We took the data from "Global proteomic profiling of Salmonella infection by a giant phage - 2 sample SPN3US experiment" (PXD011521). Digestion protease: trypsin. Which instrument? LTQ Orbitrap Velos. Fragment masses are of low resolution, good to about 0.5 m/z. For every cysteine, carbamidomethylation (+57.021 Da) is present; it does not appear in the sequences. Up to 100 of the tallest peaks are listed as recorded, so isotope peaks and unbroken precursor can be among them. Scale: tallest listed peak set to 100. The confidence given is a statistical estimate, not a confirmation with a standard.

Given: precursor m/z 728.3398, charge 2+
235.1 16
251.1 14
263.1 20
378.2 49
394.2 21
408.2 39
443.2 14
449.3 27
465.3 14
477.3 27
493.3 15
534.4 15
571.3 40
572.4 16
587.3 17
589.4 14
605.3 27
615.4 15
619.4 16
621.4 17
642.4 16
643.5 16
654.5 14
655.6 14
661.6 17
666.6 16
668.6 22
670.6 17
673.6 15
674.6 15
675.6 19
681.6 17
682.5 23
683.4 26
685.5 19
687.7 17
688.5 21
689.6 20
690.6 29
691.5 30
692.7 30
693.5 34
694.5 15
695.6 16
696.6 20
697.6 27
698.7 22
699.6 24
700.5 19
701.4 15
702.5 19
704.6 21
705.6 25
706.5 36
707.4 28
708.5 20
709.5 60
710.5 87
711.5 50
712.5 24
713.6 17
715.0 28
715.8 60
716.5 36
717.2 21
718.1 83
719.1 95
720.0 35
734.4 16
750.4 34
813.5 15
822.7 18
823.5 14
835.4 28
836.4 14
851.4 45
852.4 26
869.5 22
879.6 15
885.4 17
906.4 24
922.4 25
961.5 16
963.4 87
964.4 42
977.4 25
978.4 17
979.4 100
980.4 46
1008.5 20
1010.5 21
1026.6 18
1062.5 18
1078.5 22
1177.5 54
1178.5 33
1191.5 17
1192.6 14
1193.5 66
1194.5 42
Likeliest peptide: YTDIGATYYFNK - 90%
Explained intensity: 22%; Bonds covered: 7 of 11; Measured neutral mass: 1454.665 Da; Residues the ladder does not order: Y1-T2, D3-I4, F10-K12
Identified fragments: {"408.2": "y3", "465.3": "a4", "493.3": "b4", "571.3": "y4", "572.4": "y4 isotope", "621.4": "b6", "716.5": "y5-H2O", "719.1": "parent-H2O^2+", "734.4": "y5", "835.4": "y6", "836.4": "y6 isotope", "885.4": "b8", "906.4": "y7", "963.4": "y8", "964.4": "y8 isotope", "1177.5": "b10-H2O", "1178.5": "b10-H2O isotope", "1191.5": "y10", "1192.6": "y10 isotope"}